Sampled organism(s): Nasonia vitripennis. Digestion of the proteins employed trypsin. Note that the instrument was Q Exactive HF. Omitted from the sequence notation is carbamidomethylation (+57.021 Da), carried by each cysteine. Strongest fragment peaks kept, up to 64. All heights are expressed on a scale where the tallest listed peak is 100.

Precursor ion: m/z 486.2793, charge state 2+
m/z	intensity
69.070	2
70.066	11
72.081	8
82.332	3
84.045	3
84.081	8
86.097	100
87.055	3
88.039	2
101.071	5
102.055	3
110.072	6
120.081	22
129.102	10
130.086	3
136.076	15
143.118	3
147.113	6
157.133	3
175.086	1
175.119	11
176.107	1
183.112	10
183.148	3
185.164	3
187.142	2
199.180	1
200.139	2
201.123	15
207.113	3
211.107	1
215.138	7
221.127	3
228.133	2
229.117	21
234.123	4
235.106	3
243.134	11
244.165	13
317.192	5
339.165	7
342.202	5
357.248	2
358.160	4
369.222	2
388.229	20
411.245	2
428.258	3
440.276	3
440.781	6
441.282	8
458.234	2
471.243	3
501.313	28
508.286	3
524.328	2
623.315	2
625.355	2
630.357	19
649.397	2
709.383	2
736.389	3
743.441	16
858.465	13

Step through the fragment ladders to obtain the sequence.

Given a precursor m/z of 486.2793 and a charge of 2+, the neutral mass equals 970.544 Da.

y ions, from the C-terminus, starting at water plus a proton (19.018):
y1 175.119: +156.101 = R
y3 317.192: +142.073 = possibly A + A
y4 388.229: +71.037 = A
y5 501.313: +113.084 = L/I
y6 630.357: +129.044 = E
y7 743.441: +113.084 = L/I
y8 858.465: +115.024 = D
Spacing between the final y ion and MH+: 113.09 = L/I

The b ladder begins at 1.007 (a proton) and is read from the N-terminus:
b2 229.117: +228.110 = possibly D + L/I, or E + V, or M + P
b3 342.202: +113.085 = L/I
b4 471.243: +129.041 = E

Combined: LDLELA[142.073 Da]R. These steps give only the mass of each gap. Leu and Ile weigh the same, so both are written L.

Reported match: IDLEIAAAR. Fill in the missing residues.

Gap 142.073 -> AA (142.074)
Peptide mass: 970.545 Da (calculated).

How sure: 99%
Fragment matches: 84.05: imm. E-18 | 86.10: imm. L/I | 88.04: imm. D | 102.06: imm. E | 175.12: y1 | 201.12: a2 | 211.11: b2-18 | 215.14: internal LE-28 | 229.12: b2 | 243.13: internal LE | 317.19: y3 | 342.20: b3 | 358.16: internal DLE | 388.23: y4 | 471.24: b4 | 501.31: y5 | 630.36: y6 | 743.44: y7 | 858.47: y8